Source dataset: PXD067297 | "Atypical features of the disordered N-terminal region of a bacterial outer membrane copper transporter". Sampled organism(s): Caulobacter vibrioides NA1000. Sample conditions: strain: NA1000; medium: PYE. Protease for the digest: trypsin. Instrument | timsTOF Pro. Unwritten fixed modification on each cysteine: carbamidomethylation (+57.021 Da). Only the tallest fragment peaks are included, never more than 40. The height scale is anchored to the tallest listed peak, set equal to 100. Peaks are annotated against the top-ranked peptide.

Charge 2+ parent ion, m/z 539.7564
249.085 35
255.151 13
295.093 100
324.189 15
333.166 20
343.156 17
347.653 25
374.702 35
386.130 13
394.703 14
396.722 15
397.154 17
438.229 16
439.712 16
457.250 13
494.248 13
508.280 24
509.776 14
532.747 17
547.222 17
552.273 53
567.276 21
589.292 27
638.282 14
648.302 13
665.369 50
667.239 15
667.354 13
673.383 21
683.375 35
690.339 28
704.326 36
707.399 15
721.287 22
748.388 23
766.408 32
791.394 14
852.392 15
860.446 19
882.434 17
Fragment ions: {"295.093": "y2 +M(ox)E", "683.375": "b6", "324.189": "b3-NH3", "438.229": "b4-H2O", "552.273": "b5-H2O", "665.369": "b6-H2O", "766.408": "b7-H2O"}
Best candidate: QVLDNLTM(ox)E
ID confidence: 0.55
Other candidates: n/a